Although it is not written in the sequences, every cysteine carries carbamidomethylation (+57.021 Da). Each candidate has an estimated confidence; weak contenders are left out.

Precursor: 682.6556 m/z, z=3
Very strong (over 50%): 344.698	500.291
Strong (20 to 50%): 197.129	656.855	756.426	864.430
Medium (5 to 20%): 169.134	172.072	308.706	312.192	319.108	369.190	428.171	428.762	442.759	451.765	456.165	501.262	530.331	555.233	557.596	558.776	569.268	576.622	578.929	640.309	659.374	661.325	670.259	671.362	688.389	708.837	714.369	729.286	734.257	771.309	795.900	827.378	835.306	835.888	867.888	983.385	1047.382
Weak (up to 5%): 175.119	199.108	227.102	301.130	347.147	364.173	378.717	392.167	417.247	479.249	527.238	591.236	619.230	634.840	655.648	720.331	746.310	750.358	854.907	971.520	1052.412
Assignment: GNM(ox)HYDTPDIRRFDPVP [99%]
PTMs: oxidation on M3
Elemental formula: C89H132N26O28S
Calculated monoisotopic mass: 2044.9425 Da
Error: +1.2 ppm
Share of listed intensity explained: 46%
Cleavages seen: 8 of 16
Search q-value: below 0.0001
From protein: Neuropilin-2 (Nrp2, O35375)
Protein positions: 551-567
Taxon: Mus musculus
Order taken from the database: G1-N2, P8-D9, I10-D14, P15-P17
Annotated peaks: y3 +PVP at 312.192, y8++ at 500.291, y11++ +TPD at 656.855, y12++ +D at 714.369, y13++ +Y at 795.900, y14++ +H at 864.430, y14+++ at 576.622, b2 +GN at 172.072, b3 +M(ox) at 319.108, b4 +H at 456.165, b5 +Y at 619.230, b6 +D at 734.257, b7 +T at 835.306, b9 +PD at 1047.382, b14++ at 867.888, y2-H2O at 197.129, b4-CH4SO at 392.167, b5-CH4SO at 555.233, b6-CH4SO at 670.259, b7-CH4SO at 771.309, b9-CH4SO at 983.385, a4 at 428.171, a5 at 591.236, p-CH4SO+++ at 661.325

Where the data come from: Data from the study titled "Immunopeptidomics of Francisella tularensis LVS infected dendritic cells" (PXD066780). Take into account that no protease digestion was applied to these peptides. Measured on Q Exactive.